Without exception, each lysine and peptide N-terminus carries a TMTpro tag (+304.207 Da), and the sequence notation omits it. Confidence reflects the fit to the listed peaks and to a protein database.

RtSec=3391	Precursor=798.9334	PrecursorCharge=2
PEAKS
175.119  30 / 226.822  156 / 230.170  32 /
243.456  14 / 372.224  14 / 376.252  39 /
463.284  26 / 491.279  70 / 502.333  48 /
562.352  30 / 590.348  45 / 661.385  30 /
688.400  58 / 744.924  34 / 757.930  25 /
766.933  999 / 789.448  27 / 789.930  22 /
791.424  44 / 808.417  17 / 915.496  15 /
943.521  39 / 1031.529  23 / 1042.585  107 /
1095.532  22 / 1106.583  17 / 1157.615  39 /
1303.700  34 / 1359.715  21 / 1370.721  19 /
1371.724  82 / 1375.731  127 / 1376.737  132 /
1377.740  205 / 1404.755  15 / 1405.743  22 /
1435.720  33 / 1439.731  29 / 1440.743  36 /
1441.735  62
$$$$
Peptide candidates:
  ADVAM(+15.99)TGEITLR: 0.99
Chemical formula: C61[13C]7H118N16[15N]2O23S
Mass error: +0.6 ppm
Bonds covered: 8 of 11
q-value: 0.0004
Neutral mass: 1595.852 Da
Order not shown by the fragments: G7-E8, I9-L11
Matched peaks: 766.933 -> prec-CH4SO 2+, 1042.585 -> y10-CH4SO, 491.279 -> b2, 688.400 -> y6, 502.333 -> y4, 590.348 -> b3, 943.521 -> y9-CH4SO, 1157.615 -> y11-CH4SO, 376.252 -> b1, 661.385 -> b4, 562.352 -> a3, 175.119 -> y1, 789.448 -> y7, 463.284 -> a2, 1031.529 -> b8-CH4SO, 789.930 -> prec-H2O 2+, 1095.532 -> b8, 808.417 -> b5, 1106.583 -> y10, 372.224 -> y3-NH3

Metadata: Proteins were digested with trypsin. Instrument for these spectra: Orbitrap Fusion Lumos.